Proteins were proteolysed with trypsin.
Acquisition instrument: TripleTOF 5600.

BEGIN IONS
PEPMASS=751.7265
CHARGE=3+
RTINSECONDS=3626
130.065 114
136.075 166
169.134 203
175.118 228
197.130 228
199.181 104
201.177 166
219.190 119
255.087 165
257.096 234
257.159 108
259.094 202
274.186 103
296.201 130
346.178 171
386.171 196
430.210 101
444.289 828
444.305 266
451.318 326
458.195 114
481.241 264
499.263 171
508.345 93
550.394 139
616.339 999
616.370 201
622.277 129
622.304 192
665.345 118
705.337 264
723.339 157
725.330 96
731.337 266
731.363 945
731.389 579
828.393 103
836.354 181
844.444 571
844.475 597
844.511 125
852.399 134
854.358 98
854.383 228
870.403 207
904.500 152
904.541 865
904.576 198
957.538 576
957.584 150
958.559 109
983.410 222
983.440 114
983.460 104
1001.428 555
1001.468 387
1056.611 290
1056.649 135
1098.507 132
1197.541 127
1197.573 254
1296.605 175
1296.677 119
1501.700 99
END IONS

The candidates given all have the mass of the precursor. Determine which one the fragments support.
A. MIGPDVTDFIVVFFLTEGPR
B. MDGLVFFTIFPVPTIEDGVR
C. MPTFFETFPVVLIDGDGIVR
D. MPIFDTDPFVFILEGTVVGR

C (MPTFFETFPVVLIDGDGIVR). b and y ions that find a matching peak: 1 for A, 2 for B, 12 for C and 2 for D.

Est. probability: 99%
Peak identities:
| m/z | ion |
|---|---|
| 175.12 | y1 |
| 274.19 | y2 |
| 444.29 | y4 |
| 616.34 | y6 |
| 731.36 | y7 |
| 844.44 | y8 |
| 957.54 | y9 |
| 1056.61 | y10 |
| 854.38 | b7 |
| 1001.43 | b8 |
| 1098.51 | b9 |
| 1197.57 | b10 |
| 257.16 | y2-NH3 |
| 836.35 | b7-H2O |
| 983.44 | b8-H2O |